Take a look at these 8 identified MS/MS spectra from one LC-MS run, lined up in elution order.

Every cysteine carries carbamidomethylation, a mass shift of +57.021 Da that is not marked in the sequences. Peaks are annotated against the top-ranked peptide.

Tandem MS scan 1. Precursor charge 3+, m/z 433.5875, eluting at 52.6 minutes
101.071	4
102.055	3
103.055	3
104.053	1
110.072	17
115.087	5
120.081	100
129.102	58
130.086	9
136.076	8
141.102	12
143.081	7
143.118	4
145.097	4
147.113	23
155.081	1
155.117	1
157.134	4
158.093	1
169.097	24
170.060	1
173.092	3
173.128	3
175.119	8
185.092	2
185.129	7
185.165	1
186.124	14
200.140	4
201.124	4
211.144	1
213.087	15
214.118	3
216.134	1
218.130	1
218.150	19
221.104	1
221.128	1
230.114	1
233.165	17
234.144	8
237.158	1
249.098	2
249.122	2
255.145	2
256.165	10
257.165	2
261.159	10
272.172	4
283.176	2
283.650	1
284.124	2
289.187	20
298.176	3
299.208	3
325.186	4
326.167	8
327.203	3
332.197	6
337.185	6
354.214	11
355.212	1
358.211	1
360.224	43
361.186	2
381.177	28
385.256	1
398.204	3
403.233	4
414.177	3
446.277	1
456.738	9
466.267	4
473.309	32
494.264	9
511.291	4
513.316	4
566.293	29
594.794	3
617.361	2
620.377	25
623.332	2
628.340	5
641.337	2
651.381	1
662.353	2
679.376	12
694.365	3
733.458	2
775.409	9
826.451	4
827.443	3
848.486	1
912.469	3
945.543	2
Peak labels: 147.11 [y1] | 218.15 [y2] | 289.19 [y3] | 145.10 [y3++] | 360.22 [y4] | 473.31 [y5] | 237.16 [y5++] | 620.38 [y6] | 733.46 [y7] | 848.49 [y8] | 945.54 [y9] | 186.12 [b2] | 283.18 [b3] | 354.21 [b4] | 566.29 [b6] | 283.65 [b6++] | 679.38 [b7] | 826.45 [b8] | 129.10 [y1-H2O] | 130.09 [y1-NH3] | 200.14 [y2-H2O] | 201.12 [y2-NH3] | 169.10 [b2-NH3] | 337.19 [b4-NH3] | 662.35 [b7-NH3] | 651.38 [a7] | 115.09 [internal AA-CO] | 143.08 [internal AA] | 157.13 [internal LA-CO] | 185.09 [internal PD-CO] | 185.13 [internal LA] | 213.09 [internal PD] | 214.12 [internal AAA] | 256.17 [internal LAA] | 284.12 [internal APD] | 327.20 [internal LAAA] | 332.20 [internal FLA] | 381.18 [internal PAPD] | 403.23 [internal FLAA] | 494.26 [internal PAPDI] | 120.08 [imm. F]
Top hit: GKPAPDIFLAAAK
Estimated confidence: 0.99
Molecular formula: C61H99N15O16
Bond coverage: 11 of 12
Taxon: Myxococcus xanthus
Residues the ladder does not order: G1-K2
Probably mixed in: IFEHFDQLPR, 3+, precursor 434.56. Ions: 175.12 [y1] | 261.16 [b2] | 272.17 [y2] | 385.26 [y3] | 513.32 [y4] | 628.34 [y5] | 775.41 [y6] | 912.47 [y7]

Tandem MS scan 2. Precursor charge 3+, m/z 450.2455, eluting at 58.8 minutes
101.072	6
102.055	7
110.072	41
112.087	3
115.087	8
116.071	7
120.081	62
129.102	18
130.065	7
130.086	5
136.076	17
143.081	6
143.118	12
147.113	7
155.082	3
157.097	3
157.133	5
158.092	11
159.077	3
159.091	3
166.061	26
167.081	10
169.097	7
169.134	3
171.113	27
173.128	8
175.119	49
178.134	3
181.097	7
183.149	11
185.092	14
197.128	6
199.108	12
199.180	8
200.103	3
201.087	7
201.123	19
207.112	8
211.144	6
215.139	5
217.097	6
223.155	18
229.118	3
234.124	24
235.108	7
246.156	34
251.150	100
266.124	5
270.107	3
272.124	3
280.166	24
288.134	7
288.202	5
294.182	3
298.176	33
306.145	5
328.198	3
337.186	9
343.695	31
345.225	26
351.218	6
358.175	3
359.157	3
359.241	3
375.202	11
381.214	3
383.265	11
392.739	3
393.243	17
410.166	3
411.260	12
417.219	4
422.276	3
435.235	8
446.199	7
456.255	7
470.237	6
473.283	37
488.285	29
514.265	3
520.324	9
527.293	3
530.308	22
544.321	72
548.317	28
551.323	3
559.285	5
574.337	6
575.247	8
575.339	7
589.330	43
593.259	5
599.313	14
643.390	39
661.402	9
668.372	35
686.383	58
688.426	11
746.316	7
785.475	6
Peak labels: 175.12 [y1] | 288.20 [y2] | 345.23 [y3] | 473.28 [y4] | 544.32 [y5] | 643.39 [y6] | 235.11 [b2] | 306.15 [b3] | 593.26 [b6] | 158.09 [y1-NH3] | 328.20 [y3-NH3] | 456.26 [y4-NH3] | 527.29 [y5-NH3] | 217.10 [b2-H2O] | 288.13 [b3-H2O] | 575.25 [b6-H2O] | 207.11 [a2] | 272.12 [internal AAE] | 359.16 [internal SAAE] | 101.07 [imm. Q] | 102.06 [imm. E] | 112.09 [imm. R-NH3] | 120.08 [imm. F]
Top hit: FSAAESIVAQGIR
Estimated confidence: 0.99
Molecular formula: C59H97N17O19
Bond coverage: 9 of 12
Taxon: Myxococcus xanthus
Residues the ladder does not order: F1-S2, A4-S6

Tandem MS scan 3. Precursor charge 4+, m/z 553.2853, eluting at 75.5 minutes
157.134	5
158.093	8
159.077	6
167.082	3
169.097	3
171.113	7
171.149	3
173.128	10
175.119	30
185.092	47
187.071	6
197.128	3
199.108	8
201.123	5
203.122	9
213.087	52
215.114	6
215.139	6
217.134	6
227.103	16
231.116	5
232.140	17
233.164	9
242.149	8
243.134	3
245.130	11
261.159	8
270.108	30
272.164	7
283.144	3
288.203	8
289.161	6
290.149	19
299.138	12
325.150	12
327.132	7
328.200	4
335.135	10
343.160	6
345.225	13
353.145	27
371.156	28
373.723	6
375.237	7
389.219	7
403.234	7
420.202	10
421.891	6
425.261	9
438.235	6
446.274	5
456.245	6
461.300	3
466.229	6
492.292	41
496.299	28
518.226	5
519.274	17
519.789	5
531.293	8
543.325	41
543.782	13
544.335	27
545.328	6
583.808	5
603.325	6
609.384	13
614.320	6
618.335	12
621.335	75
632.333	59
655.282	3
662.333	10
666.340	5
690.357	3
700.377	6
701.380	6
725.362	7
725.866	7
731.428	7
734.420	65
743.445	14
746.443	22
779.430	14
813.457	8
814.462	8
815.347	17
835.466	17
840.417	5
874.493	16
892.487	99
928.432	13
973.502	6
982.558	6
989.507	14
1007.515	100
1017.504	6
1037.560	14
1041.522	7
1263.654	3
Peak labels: 175.12 [y1] | 288.20 [y2] | 425.26 [y3] | 496.30 [y4] | 609.38 [y5] | 746.44 [y6] | 373.72 [y6++] | 874.49 [y7] | 1037.56 [y8] | 583.81 [y9++] | 1263.65 [y10] | 632.33 [y10++] | 421.89 [y10+++] | 725.36 [y12++] | 840.42 [y14++] | 290.15 [b3] | 403.23 [b4] | 531.29 [b5] | 662.33 [b6] | 158.09 [y1-NH3] | 725.87 [y12++ M+1]
Top hit: AAFLQMVADPEYQHIAHLR
Estimated confidence: 0.99
Molecular formula: C100H152N28O27S
Bond coverage: 15 of 18
Taxon: Myxococcus xanthus
Residues the ladder does not order: A1-F3, A8-D9
Probably mixed in: VKGNPGFLVSIPASLR, 3+, precursor 552.33. Ions: 375.24 [y3] | 446.27 [y4] | 543.33 [y5] | 700.38 [b7] | 743.45 [y7] | 813.46 [b8]

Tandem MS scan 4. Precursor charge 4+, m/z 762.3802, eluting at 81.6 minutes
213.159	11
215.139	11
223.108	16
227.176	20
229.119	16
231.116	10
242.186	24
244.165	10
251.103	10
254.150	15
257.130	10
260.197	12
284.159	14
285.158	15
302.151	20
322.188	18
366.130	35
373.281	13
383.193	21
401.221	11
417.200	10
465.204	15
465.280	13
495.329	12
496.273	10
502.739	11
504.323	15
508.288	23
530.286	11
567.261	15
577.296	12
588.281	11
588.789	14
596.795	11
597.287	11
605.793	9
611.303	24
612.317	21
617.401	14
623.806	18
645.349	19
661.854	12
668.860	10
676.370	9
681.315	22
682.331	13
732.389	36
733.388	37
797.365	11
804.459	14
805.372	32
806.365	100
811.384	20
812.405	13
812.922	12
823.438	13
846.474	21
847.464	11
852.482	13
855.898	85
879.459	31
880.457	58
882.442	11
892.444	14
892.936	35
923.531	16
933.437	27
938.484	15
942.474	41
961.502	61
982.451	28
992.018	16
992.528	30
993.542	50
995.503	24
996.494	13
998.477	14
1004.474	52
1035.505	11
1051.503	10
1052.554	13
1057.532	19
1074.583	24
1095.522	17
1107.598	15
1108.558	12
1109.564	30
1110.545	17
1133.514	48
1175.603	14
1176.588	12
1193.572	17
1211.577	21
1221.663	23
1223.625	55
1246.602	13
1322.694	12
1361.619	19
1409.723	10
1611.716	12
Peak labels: 322.19 [y2] | 508.29 [y4] | 645.35 [y5] | 805.37 [y6] | 933.44 [y7] | 1004.47 [y8] | 502.74 [y8++] | 1133.51 [y9] | 567.26 [y9++] | 1246.60 [y10] | 623.81 [y10++] | 1361.62 [y11] | 681.32 [y11++] | 1611.72 [y13] | 806.37 [y13++] | 855.90 [y14++] | 242.19 [b2] | 495.33 [b5] | 852.48 [b8] | 1052.55 [b10] | 1223.63 [b12] | 612.32 [b12++] | 668.86 [b13++] | 1057.53 [b20++] | 797.37 [y13-H2O++] | 892.44 [b17-NH3++] | 254.15 [internal PGV] | 285.16 [internal GNI] | 366.13 [internal SYD] | 383.19 [internal PGVE] | 496.27 [internal PGVEL] | 611.30 [internal PGVELD]
Top hit: KIPGVELDAEGNIVSYDIEAQCHSVFR
Estimated confidence: 0.99
Molecular formula: C133H208N36O44S
Bond coverage: 16 of 26
Taxon: Myxococcus xanthus
Residues the ladder does not order: K1-I2, P3-V5, E6-D8, A9-E10, G11-N12, S15-Y16, S24-V25, F26-R27

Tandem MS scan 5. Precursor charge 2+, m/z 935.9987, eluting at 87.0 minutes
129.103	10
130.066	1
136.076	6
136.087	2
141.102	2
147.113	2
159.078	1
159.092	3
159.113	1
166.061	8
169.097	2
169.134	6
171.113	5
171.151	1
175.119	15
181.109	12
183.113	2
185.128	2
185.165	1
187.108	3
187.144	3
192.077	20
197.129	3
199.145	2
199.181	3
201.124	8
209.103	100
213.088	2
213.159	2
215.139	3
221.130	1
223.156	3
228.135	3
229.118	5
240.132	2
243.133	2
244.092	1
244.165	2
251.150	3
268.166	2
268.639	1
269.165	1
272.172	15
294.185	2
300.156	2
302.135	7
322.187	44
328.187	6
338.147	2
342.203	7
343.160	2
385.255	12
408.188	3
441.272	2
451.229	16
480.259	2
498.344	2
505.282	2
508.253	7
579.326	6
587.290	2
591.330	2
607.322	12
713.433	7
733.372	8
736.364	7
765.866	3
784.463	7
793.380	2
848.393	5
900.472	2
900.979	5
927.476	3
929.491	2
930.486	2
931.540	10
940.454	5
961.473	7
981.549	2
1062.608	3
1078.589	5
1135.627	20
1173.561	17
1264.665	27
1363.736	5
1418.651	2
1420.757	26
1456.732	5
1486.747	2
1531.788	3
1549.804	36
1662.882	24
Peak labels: 175.12 [y1] | 385.26 [y3] | 498.34 [y4] | 713.43 [y6] | 784.46 [y7] | 931.54 [y8] | 1078.59 [y9] | 1135.63 [y10] | 1264.67 [y11] | 1363.74 [y12] | 1420.76 [y13] | 1549.80 [y14] | 1662.88 [y15] | 900.47 [y16++] | 209.10 [b2] | 322.19 [b3] | 451.23 [b4] | 508.25 [b5] | 607.32 [b6] | 736.36 [b7] | 793.38 [b8] | 940.45 [b9] | 1486.75 [b14] | 1531.79 [y14-H2O] | 181.11 [a2] | 480.26 [a5] | 579.33 [a6] | 927.48 [prec-NH3++] | 159.08 [internal AS] | 201.12 [internal VE-CO] | 215.14 [internal IE-CO] | 223.16 [internal HI-CO] | 229.12 [internal VE] | 243.13 [internal IE] | 251.15 [internal HI] | 300.16 [internal IEG] | 343.16 [internal GVEG]
Top hit: AHIEGVEGFFASQLPLR
Estimated confidence: 0.98
Molecular formula: C86H131N23O24
Bond coverage: 14 of 16
Taxon: Myxococcus xanthus
Residues the ladder does not order: S12-Q13, P15-L16

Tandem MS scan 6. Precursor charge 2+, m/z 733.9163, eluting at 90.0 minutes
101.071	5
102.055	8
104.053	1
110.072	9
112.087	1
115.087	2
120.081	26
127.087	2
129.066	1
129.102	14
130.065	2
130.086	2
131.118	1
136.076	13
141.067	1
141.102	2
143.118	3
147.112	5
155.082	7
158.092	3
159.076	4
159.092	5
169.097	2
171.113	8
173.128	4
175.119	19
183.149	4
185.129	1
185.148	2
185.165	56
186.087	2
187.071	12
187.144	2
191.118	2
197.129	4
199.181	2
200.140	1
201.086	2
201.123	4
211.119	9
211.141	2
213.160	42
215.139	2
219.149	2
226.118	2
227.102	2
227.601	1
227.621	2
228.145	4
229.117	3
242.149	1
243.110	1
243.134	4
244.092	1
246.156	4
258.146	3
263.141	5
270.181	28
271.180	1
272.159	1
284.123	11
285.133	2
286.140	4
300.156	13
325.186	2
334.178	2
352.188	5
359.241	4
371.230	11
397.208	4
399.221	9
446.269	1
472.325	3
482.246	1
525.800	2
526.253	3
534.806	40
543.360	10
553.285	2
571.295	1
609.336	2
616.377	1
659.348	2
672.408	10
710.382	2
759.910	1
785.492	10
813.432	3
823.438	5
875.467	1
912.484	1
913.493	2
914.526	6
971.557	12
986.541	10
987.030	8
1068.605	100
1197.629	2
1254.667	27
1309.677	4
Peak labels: 175.12 [y1] | 246.16 [y2] | 359.24 [y3] | 472.33 [y4] | 543.36 [y5] | 672.41 [y6] | 785.49 [y7] | 914.53 [y8] | 971.56 [y9] | 1068.61 [y10] | 534.81 [y10++] | 1254.67 [y12] | 213.16 [b2] | 270.18 [b3] | 399.22 [b4] | 158.09 [y1-NH3] | 228.15 [y2-H2O] | 525.80 [y10-H2O++] | 185.17 [a2] | 371.23 [a4] | 127.09 [internal PG-CO] | 143.12 [internal LG-CO] | 155.08 [internal PG] | 159.08 [internal GE-CO] | 171.11 [internal LG] | 185.13 [internal AL] | 187.07 [internal GE] | 201.09 [internal EA] | 215.14 [internal EL-CO] | 227.10 [internal EP] | 243.13 [internal EL] | 284.12 [internal GEP] | 300.16 [internal LGE] | 397.21 [internal LGEP] | 526.25 [internal PGELE] | 102.06 [imm. E] | 112.09 [imm. R-NH3]
Top hit: VLGEPGELEALLAR
Estimated confidence: 0.99
Molecular formula: C65H111N17O21
Bond coverage: 12 of 13
Taxon: Myxococcus xanthus
Residues the ladder does not order: V1-L2

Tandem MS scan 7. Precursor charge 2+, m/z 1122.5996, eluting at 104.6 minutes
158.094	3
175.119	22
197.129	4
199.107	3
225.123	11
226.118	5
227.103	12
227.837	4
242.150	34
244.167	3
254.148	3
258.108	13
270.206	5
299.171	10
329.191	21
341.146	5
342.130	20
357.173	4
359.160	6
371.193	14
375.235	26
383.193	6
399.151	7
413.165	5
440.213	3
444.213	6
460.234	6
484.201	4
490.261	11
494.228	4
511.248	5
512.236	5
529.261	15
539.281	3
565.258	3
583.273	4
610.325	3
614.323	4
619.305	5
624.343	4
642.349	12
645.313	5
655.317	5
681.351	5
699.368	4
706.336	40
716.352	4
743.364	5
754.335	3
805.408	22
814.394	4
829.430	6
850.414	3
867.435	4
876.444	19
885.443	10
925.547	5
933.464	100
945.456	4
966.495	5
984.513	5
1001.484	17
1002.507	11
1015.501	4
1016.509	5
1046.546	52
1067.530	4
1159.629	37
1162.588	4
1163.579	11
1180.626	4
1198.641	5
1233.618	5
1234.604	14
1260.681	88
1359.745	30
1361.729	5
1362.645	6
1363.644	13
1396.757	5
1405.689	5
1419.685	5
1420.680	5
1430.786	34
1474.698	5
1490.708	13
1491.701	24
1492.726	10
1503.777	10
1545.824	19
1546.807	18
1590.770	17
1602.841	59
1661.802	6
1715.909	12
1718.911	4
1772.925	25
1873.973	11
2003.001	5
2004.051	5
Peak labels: 175.12 [y1] | 375.24 [y3] | 490.26 [y4] | 619.31 [y5] | 706.34 [y6] | 805.41 [y7] | 876.44 [y8] | 933.46 [y9] | 1046.55 [y10] | 1159.63 [y11] | 1260.68 [y12] | 1359.75 [y13] | 1430.79 [y14] | 1545.82 [y15] | 1602.84 [y16] | 1715.91 [y17] | 1772.93 [y18] | 1873.97 [y19] | 2003.00 [y20] | 242.15 [b2] | 371.19 [b3] | 529.26 [b5] | 642.35 [b6] | 699.37 [b7] | 814.39 [b8] | 885.44 [b9] | 984.51 [b10] | 1198.64 [b12] | 158.09 [y1-NH3] | 225.12 [b2-NH3] | 511.25 [b5-H2O] | 512.24 [b5-NH3] | 624.34 [b6-H2O] | 681.35 [b7-H2O] | 966.50 [b10-H2O] | 1067.53 [b11-H2O] | 1180.63 [b12-H2O] | 258.11 [internal QE]
Top hit: IQETGLGDAVTLLGAVSEDTVR
Estimated confidence: 0.90
Molecular formula: C95H162N26O36
Bond coverage: 19 of 21
Taxon: Myxococcus xanthus
Residues the ladder does not order: I1-Q2, T20-V21

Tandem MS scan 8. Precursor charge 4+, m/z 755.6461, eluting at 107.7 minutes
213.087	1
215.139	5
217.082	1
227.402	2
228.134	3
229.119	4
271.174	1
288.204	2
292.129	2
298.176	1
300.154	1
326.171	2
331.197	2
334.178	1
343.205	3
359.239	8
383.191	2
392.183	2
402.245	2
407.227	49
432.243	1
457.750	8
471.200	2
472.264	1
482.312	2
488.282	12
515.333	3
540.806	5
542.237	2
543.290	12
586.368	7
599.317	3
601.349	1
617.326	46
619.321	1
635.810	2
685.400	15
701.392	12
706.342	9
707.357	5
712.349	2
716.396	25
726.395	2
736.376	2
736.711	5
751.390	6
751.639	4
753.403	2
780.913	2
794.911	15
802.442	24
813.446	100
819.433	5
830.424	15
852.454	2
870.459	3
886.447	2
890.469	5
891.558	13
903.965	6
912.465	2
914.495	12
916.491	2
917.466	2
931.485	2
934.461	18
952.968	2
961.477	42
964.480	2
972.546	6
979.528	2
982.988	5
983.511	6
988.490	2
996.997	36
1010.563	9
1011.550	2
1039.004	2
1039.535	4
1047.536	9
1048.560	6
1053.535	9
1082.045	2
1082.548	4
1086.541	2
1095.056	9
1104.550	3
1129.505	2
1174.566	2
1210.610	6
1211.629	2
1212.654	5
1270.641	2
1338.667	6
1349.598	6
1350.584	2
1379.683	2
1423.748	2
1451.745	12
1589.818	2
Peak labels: 288.20 [y2] | 359.24 [y3] | 488.28 [y4] | 617.33 [y5] | 716.40 [y6] | 813.45 [y7] | 407.23 [y7++] | 914.50 [y8] | 457.75 [y8++] | 917.47 [y24+++] | 543.29 [b5] | 819.43 [b7] | 934.46 [b8] | 1047.54 [b9] | 1210.61 [b10] | 1338.67 [b11] | 1451.75 [b12] | 794.91 [b13++] | 830.42 [b14++] | 903.97 [b15++] | 961.48 [b16++] | 997.00 [b17++] | 1053.54 [b18++] | 736.38 [b19+++] | 271.17 [y2-NH3] | 599.32 [y5-H2O] | 1010.56 [y9-NH3] | 540.81 [y10-H2O++] | 952.97 [b16-NH3++] | 988.49 [b17-NH3++] | 1095.06 [b19-H2O++] | 751.39 [prec-NH3++++] | 215.14 [internal LT] | 217.08 [internal TD] | 229.12 [internal ID] | 292.13 [internal YQ] | 298.18 [internal TPV] | 300.15 [internal DAL] | 326.17 [internal PVE] | 392.18 [internal DYI] | 471.20 [internal HAFD] | 751.64 [prec-NH3++++ M+1]
Top hit: RLGTDYIDLYQLHAFDALTPVEEALR
Estimated confidence: 0.99
Molecular formula: C137H211N35O42
Bond coverage: 20 of 25
Taxon: Myxococcus xanthus
Residues the ladder does not order: R1-L2, G3-D5, Y6-I7, L25-R26
Probably mixed in: STWNFHLGGEYGITDALQVR, 3+, precursor 755.38. Ions: 402.25 [y3] | 515.33 [y4] | 586.37 [y5] | 701.39 [y6] | 802.44 [y7] | 972.55 [y9] | 1129.51 [b10] | 1349.60 [b12]

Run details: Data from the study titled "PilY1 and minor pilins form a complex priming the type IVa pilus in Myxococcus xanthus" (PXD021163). organism=Myxococcus xanthus DK 1622. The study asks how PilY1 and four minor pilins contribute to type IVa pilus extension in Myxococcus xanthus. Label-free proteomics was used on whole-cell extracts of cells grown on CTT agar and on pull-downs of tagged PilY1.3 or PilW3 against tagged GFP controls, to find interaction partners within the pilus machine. Recorded for this sample: strain: DK1622 derivative. The peptides result from digestion with trypsin. The mass spectrometer used for acquisition was Q Exactive.